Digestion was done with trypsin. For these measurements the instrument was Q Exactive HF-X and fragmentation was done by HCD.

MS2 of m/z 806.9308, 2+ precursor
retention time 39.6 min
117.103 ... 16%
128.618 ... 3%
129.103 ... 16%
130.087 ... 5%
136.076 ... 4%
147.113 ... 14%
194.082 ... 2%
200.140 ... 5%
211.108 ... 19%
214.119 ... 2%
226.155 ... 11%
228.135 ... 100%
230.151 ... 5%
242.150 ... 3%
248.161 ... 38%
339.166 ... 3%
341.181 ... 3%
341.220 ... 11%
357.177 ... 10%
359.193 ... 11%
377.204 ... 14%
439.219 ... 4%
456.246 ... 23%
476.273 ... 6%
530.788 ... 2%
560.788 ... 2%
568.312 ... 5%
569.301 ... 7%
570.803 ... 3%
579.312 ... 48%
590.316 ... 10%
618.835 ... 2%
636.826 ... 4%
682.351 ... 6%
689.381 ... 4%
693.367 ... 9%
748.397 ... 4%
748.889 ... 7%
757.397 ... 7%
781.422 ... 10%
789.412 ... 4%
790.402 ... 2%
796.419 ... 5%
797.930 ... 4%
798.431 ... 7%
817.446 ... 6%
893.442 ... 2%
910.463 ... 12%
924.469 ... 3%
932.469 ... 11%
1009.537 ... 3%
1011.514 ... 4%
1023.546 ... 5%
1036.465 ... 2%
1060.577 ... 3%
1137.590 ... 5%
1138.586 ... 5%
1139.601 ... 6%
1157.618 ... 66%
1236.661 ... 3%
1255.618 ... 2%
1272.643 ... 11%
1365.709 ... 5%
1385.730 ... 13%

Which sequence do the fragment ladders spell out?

The precursor at m/z 806.9308 with charge 2+ has a neutral mass of 1611.847 Da.

y-ion ladder, read starting at the C-terminus, from H2O plus a proton (19.018):
y1 147.113: +128.095 = K
y2 248.161: +101.048 = T
y3 377.204: +129.043 = E
y4 476.273: +99.069 = V
y5 590.316: +114.043 = N
y6 689.381: +99.065 = V
y7 817.446: +128.065 = Q
y8 932.469: +115.023 = D
y10 1157.618: +225.149 = perhaps K + P (order unknown)
y11 1272.643: +115.025 = D
y12 1385.730: +113.087 = L/I
The last y ion falls 227.12 short of MH+, which corresponds to perhaps A + R, or L/I + N, or Q + V (order unknown)

We read the b series from the N-terminus, starting from a proton (1.007):
b2 228.135: +227.128 = perhaps A + R, or L/I + N, or Q + V (order unknown)
b3 341.220: +113.085 = L/I
b4 456.246: +115.026 = D
b? 796.419: +340.173 = residues not identified by this step
b? 1023.546: +227.127 = perhaps A + R, or L/I + N, or Q + V (order unknown)
b? 1137.590: +114.044 = N
b? 1236.661: +99.071 = V
b? 1365.709: +129.048 = E
Going from the last b ion to the whole peptide (MH+ minus water): 229.13 = perhaps K + T (order unknown)

From these steps alone: <227.128>LD<225.149>DQVNVETK. L is written for L/I.

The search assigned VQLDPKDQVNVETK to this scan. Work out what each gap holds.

Gap 227.128 -> VQ (227.127)
Gap 225.149 -> PK (225.148)
Whole peptide: calculated 1611.847 Da, measured 1611.847.

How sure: very high, 99%
Assigned peaks:
147.113 → y1+
248.161 → y2+
377.204 → y3+
476.273 → y4+
590.316 → y5+
689.381 → y6+
817.446 → y7+
932.469 → y8+
530.788 → y9++
1157.618 → y10+
579.312 → y10++
1272.643 → y11+
636.826 → y11++
1385.730 → y12+
693.367 → y12++
757.397 → y13++
228.135 → b2+
341.220 → b3+
456.246 → b4+
796.419 → b7+
1023.546 → b9+
1137.590 → b10+
569.301 → b10++
1236.661 → b11+
618.835 → b11++
1365.709 → b12+
129.103 → y1-H2O+
130.087 → y1-NH3+
230.151 → y2-H2O+
359.193 → y3-H2O+
1139.601 → y10-H2O+
570.803 → y10-NH3++
1255.618 → y11-NH3+
748.397 → y13-H2O++
748.889 → y13-NH3++
211.108 → b2-NH3+
439.219 → b4-NH3+
560.788 → b10-NH3++
200.140 → a2+
797.930 → precursor-H2O++
214.119 → int(VN)
226.155 → int(PK)
242.150 → int(QL)
341.181 → int(DPK)
357.177 → int(QLD)
568.312 → int(PKDQV)
682.351 → int(PKDQVN)
798.431 → precursor-H2O++ isotope
1138.586 → b10+ isotope